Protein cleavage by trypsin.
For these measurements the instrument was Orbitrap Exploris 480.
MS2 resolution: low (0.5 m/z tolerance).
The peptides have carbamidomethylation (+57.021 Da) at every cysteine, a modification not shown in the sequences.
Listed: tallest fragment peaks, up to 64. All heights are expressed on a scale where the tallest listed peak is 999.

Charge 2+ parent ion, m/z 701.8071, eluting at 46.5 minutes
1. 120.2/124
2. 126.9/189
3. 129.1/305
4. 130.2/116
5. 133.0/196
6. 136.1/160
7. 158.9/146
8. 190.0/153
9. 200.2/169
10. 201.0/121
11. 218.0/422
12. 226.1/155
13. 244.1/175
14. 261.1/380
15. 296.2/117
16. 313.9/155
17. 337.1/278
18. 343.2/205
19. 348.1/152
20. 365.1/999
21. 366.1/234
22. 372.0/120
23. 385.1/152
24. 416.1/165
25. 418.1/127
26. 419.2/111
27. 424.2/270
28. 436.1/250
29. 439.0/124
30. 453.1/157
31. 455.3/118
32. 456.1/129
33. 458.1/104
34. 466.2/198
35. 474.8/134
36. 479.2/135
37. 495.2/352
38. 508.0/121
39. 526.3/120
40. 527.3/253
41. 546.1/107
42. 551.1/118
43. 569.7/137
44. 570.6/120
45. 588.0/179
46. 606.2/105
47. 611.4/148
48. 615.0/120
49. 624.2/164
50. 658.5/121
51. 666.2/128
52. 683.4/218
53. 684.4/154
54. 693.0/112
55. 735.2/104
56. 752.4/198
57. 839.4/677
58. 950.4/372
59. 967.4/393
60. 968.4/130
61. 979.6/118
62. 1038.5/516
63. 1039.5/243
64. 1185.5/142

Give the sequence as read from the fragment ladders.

Precursor neutral mass is 1401.600 Da (m/z 701.8071, charge state 2+).

The y ladder begins at 19.018 (water plus a proton) and is read from the C-terminus:
y2 261.1: +242.1 = a gap that could be E + L/I, or K/Q + N
y3 424.2: +163.1 = Y
y4 495.2: +71.0 = A
y5 624.2: +129.0 = E
y6 752.4: +128.2 = K/Q
y7 839.4: +87.0 = S
y8 967.4: +128.0 = K/Q
y9 1038.5: +71.1 = A
y10 1185.5: +147.0 = F
Last y ion to whole peptide (MH+): 217.1 = a gap that could be C(+57.02) + G

In the b series, reading runs from the N-terminus and begins at a proton (1.007):
b2 218.0: +217.0 = a gap that could be C(+57.02) + G
b3 365.1: +147.1 = F
b4 436.1: +71.0 = A

Result: [217.0 Da]FA(K/Q)S(K/Q)EAY[242.1 Da], incomplete where a mass is shown.

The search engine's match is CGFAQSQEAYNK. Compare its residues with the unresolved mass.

- C[Carbamidomethyl]G: calculated 217.052, observed 217.0
- NK: calculated 242.138, observed 242.1
Total: 1401.598 Da calculated, 1401.600 Da from the precursor.

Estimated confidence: 99%
Explained peaks:
y2+ 261.1
y3+ 424.2
y4+ 495.2
y5+ 624.2
y6+ 752.4
y7+ 839.4
y8+ 967.4
y9+ 1038.5
y10+ 1185.5
b2+ 218.0
b3+ 365.1
b4+ 436.1
y1-H2O+ 129.1
y2-NH3+ 244.1
y5-H2O+ 606.2
y8-NH3+ 950.4
b4-H2O+ 418.1
b5-H2O+ 546.1
a1+ 133.0
a2+ 190.0
a3+ 337.1
prec-H2O++ 693.0
imm. Y 136.1
b3+ isotope 366.1
y8+ isotope 968.4
y9+ isotope 1039.5